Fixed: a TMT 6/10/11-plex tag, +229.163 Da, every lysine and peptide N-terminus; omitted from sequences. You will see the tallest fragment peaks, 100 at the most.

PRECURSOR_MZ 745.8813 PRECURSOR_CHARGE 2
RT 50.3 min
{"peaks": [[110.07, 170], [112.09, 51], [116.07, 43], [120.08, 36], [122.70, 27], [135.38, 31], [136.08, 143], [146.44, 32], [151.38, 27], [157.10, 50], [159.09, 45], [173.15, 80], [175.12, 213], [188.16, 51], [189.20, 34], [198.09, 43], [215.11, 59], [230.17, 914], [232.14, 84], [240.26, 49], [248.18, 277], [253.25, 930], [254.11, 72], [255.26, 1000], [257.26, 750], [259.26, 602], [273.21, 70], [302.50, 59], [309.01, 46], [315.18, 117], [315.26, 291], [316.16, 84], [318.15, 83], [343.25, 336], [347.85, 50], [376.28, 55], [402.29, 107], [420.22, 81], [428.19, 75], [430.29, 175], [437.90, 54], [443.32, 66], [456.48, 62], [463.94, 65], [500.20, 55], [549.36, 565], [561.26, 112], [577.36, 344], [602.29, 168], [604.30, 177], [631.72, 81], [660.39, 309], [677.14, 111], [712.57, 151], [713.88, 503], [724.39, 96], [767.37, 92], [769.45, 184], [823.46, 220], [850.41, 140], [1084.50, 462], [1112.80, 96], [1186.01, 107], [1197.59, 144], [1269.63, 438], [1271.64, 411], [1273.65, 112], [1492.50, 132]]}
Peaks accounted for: y1 +R (175.12), y2 +G (232.14), y4 +ST (420.22), y6 +PS (604.30), y7 +Y (767.37), b1 +L (343.25), b2 +S (430.29), b3 +F (577.36), b4 +M(+15.99) (724.39), y2-NH3 (215.11), y3-H2O (315.18), y3-NH3 (316.16), y8-CH4SO (850.41), y10-CH4SO (1084.50), b4-CH4SO (660.39), b5-CH4SO (823.46), a1 (315.26), a2 (402.29), a3 (549.36), parent-CH4SO^2+ (713.88), imm(R-NH3) (112.09), imm(F) (120.08), imm(Y) (136.08), cleaved tag (230.17)
Proposed sequence: LSFM(+15.99)YPSSTGR
Conf.: near certain
PTMs: oxidation on M4
Calculated monoisotopic mass: 1489.7438 Da
Mass error: +2.8 ppm
Bonds covered: 8 of 10
Organism: Pisum sativum
Measured neutral mass: 1489.748 Da

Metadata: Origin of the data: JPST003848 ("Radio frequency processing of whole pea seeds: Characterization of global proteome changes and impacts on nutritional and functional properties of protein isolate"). Source organism: Lathyrus oleraceus subsp. oleraceus. Sample conditions: material: seed protein isolate. Proteins were digested with trypsin. Spectra from Q Exactive.